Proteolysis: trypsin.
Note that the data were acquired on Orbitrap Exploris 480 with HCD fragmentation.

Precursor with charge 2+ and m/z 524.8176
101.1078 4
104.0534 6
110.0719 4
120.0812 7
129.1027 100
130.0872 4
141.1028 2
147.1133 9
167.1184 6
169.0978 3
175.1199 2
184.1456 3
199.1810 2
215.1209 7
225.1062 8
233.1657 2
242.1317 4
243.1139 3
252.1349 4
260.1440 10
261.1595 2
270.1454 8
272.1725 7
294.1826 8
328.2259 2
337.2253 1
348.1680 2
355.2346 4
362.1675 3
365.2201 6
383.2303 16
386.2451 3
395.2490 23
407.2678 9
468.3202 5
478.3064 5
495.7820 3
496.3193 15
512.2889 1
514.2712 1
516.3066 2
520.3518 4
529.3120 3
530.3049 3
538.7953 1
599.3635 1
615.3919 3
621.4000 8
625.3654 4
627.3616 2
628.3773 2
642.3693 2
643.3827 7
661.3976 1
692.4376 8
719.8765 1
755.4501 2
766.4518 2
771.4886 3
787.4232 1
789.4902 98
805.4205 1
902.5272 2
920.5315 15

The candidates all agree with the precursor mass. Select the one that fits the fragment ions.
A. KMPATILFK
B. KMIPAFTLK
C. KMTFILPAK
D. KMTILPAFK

KMPATILFK, candidate A. Compare the matched b and y ions: 13 for A, 6 for B, 6 for C and 9 for D.

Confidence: 0.99
Peak annotations: 101.1078 is a1, 104.0534 is imm(M), 120.0812 is imm(F), 129.1027 is y1-H2O, 130.0872 is y1-NH3, 141.1028 is int(PA-CO), 147.1133 is y1, 169.0978 is int(PA), 233.1657 is int(LF-CO), 242.1317 is b2-H2O, 243.1139 is b2-NH3, 252.1349 is int(PAT-H2O), 260.1440 is b2, 261.1595 is int(LF), 270.1454 is int(PAT), 294.1826 is y2, 328.2259 is int(TIL), 383.2303 is int(PATI), 386.2451 is y7-H2O^2, 395.2490 is y7^2, 407.2678 is y3, 496.3193 is int(PATIL), 516.3066 is prec-NH3^2, 520.3518 is y4, 621.4000 is y5, 642.3693 is b6, 643.3827 is int(PATILF), 692.4376 is y6, 755.4501 is b7, 789.4902 is y7, 902.5272 is b8, 920.5315 is y8